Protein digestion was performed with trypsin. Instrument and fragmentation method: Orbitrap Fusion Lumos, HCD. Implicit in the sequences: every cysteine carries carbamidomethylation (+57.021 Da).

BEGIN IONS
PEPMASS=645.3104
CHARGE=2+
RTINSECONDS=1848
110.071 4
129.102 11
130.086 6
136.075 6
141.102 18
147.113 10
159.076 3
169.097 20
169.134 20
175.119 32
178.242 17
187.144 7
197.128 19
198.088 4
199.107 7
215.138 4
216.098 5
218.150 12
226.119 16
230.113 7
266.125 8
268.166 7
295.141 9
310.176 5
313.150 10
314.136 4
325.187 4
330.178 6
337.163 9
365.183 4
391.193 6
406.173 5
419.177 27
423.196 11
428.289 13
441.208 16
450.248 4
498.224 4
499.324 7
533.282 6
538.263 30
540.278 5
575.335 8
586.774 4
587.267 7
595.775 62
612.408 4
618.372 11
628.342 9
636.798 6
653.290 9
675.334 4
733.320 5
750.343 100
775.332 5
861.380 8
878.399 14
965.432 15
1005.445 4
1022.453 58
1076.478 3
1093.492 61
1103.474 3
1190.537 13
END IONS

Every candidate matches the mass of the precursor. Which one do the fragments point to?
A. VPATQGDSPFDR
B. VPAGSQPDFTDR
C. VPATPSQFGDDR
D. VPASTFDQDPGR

Candidate B: VPAGSQPDFTDR. How many b and y ions does each candidate match? 7 for A, 15 for B, 7 for C and 7 for D.

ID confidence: confident, 99%
Fragment assignments: 750.343 [y6], 595.775 [y11++], 1093.492 [y10], 1022.453 [y9], 175.119 [y1], 538.263 [y4], 169.097 [internal PA], 169.134 [a2], 197.128 [b2], 141.102 [internal PA-CO], 226.119 [internal QP], 441.208 [internal PAGSQ], 965.432 [y8], 878.399 [y7], 1190.537 [y11], 313.150 [internal SQP], 295.141 [internal SQP-H2O], 653.290 [y5], 861.380 [y7-NH3], 587.267 [y11-NH3++], 268.166 [b3], 391.193 [y3], 636.798 [parent-NH3++], 540.278 [b6], 216.098 [internal SQ], 733.320 [y6-NH3], 198.088 [internal SQ-H2O], 325.187 [b4], 586.774 [y11-H2O++]